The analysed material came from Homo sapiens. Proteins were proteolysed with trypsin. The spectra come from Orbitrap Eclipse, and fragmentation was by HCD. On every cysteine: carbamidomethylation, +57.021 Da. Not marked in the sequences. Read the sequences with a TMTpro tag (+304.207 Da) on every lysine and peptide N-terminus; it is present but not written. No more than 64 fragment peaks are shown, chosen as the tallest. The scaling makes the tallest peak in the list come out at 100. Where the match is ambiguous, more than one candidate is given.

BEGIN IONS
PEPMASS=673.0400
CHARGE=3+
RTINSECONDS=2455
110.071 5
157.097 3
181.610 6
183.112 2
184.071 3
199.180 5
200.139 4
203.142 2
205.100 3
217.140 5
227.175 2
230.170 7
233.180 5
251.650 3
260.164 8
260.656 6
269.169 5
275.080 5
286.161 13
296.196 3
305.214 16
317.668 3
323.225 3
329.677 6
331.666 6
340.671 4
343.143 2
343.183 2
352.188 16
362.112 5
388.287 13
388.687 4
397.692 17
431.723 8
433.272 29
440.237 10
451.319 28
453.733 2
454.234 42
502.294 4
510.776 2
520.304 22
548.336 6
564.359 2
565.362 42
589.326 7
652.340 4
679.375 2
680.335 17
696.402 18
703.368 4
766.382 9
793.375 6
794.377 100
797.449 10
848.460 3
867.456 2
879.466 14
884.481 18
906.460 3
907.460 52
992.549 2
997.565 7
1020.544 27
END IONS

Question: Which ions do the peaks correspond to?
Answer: 451.319 is y1 | 565.362 is y2 | 696.402 is y3 | 797.449 is y4 | 884.481 is y5 | 997.565 is y6 | 433.272 is b1 | 520.304 is b2 | 680.335 is b3 | 794.377 is b4 | 907.460 is b5 | 1020.544 is b6 | 548.336 is y2-NH3 | 679.375 is y3-NH3 | 867.456 is y5-NH3 | 502.294 is b2-H2O | 652.340 is a3 | 766.382 is a4 | 879.466 is a5 | 992.549 is a6 | 199.180 is internal IL-CO | 227.175 is internal IL | 275.080 is internal CN | 362.112 is internal SCN | 305.214 is whole tag

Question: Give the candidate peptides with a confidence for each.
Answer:
#1 QSCNILISTMNK	very strong, 99%

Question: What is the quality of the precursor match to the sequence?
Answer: m/z calculated: 673.0404. Resulting error: -0.6 ppm.

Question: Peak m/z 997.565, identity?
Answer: The peak at m/z 997.565 is y6: the last 6 residues (ISTMNK), charge 1+.

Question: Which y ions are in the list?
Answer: y1, y2, y3, y4, y5 and y6.